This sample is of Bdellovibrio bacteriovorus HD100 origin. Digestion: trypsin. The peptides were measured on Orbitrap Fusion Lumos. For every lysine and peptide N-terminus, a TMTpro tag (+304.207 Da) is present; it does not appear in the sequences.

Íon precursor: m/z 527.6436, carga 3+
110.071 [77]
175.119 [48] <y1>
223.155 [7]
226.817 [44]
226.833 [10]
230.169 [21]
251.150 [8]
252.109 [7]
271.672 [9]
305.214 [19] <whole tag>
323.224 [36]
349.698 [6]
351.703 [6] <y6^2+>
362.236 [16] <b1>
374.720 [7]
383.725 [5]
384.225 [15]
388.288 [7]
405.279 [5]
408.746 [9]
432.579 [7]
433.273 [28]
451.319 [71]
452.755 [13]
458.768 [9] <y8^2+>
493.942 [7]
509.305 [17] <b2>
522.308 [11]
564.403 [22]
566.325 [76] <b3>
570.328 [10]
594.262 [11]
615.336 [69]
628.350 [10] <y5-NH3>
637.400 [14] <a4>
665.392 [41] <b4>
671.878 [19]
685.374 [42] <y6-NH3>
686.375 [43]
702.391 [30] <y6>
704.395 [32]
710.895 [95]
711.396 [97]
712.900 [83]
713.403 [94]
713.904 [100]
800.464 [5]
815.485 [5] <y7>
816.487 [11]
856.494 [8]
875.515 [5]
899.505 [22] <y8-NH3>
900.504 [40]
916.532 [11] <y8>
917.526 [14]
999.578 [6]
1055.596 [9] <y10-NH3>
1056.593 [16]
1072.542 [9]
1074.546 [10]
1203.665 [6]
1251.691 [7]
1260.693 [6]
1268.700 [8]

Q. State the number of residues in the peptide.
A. Number of residues: 12.

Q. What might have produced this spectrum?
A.
1. GFGVTLGNSLRR	near certain, 99%

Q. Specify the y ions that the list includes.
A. y1, y6, y7 and y8.

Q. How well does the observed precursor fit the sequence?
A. The theoretical m/z is 527.6446, which gives an error of -1.9 ppm.

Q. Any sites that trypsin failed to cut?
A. The count is 1, after R11.

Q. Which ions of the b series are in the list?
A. b1, b2, b3 and b4.